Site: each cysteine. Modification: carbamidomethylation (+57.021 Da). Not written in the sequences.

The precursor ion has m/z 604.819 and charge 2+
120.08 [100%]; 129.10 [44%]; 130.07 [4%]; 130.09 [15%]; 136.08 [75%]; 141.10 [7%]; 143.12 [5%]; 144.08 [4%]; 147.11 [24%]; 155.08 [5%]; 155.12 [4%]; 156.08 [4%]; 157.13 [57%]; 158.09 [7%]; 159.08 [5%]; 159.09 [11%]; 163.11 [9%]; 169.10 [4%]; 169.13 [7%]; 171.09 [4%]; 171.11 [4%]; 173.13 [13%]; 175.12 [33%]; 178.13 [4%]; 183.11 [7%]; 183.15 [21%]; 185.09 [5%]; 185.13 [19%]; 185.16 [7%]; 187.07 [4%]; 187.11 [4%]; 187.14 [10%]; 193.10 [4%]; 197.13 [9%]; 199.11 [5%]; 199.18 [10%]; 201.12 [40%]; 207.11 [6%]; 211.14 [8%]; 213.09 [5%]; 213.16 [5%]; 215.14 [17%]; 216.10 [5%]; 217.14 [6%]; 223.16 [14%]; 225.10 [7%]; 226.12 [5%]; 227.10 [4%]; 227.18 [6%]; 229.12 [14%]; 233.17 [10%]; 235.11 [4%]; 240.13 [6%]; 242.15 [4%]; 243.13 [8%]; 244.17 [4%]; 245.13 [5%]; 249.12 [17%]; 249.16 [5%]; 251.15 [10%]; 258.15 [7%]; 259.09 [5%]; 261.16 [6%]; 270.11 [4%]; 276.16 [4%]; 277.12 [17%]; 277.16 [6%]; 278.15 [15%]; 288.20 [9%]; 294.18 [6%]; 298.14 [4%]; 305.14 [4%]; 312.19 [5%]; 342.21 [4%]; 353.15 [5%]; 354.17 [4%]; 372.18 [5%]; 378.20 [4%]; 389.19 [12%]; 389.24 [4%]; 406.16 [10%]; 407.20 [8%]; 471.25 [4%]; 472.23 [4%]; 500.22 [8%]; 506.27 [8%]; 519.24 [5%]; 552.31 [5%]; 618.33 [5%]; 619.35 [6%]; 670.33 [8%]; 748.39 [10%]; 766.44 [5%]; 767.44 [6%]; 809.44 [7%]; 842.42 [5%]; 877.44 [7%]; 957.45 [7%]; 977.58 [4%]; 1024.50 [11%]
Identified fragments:
- 147.11: y1+
- 278.15: y2+
- 407.20: y3+
- 506.27: y4+
- 619.35: y5+
- 748.39: y6+
- 877.44: y7+
- 1024.50: y8+
- 185.13: b2+
- 129.10: y1-H2O+
- 130.09: y1-NH3+
- 389.19: y3-H2O+
- 157.13: a2+
- 354.17: internal-EEL-H2O
- 372.18: internal-EEL
- 406.16: internal-FEE
- 471.25: internal-EELV
- 519.24: internal-IFEE
- 120.08: imm(F)
Possible sequences:
1) AIFEELVEMK, very strong, 99%
Modifications: none; Calculated monoisotopic mass: 1207.6159 Da; Matched intensity: 35%; Bond coverage: 8 of 9; Protein: Abnormal spindle-like microcephaly-associated protein (ASPM, Q8IZT6); Precursor neutral mass: 1207.623 Da; Residues whose order the peaks leave open: A1-I2
Likely also present: HSQFIGYPITLYLEK (3+, m/z 603.66): b2+ 225.10, y2+ 276.16, b3+ 353.15, y3+ 389.24, b4+ 500.22, y4+ 552.31, b6+ 670.33, y6+ 766.44

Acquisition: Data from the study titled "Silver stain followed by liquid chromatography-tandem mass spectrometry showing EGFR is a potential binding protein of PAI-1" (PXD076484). The analysed material came from Homo sapiens. Experimental condition: strain: Panc-1; material: pancreatic ductal adenocarcinoma cells; treatment: pull-down with bait Flag-PAI-1; extract: anti-Flag immunoprecipitate. The peptides come from proteins digested with trypsin. Note that the data were acquired on Q Exactive Plus with HCD fragmentation.